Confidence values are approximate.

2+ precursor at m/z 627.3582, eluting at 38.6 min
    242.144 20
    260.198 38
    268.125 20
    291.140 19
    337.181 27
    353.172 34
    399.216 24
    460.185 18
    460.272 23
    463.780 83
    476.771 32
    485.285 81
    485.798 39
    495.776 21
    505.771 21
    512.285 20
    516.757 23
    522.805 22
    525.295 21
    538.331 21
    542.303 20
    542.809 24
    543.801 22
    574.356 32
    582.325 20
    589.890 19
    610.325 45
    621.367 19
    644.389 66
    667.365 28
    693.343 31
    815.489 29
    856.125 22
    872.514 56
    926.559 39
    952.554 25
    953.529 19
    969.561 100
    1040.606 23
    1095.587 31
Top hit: GLNPGK(+43.01)AIAEIK, fairly confident, 90%
Chemical formula: C55H96N16O17; Calculated mass: 1252.7139 Da; Mass error: -9.6 ppm; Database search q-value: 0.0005
Assigned peaks:
969.561	y9
485.285	y9++
644.389	y6
872.514	y8
610.325	b6
260.198	y2
476.771	y9-NH3++
815.489	y7
542.809	y10++ iso1
460.272	y4
268.125	b3-NH3
542.303	y10++

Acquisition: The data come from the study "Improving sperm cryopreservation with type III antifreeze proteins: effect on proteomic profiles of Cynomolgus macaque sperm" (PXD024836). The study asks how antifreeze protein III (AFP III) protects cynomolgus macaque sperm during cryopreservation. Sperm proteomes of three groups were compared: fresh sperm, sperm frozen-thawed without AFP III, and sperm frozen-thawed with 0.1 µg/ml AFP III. The protein sample was treated with trypsin for digestion. Which instrument? timsTOF Pro.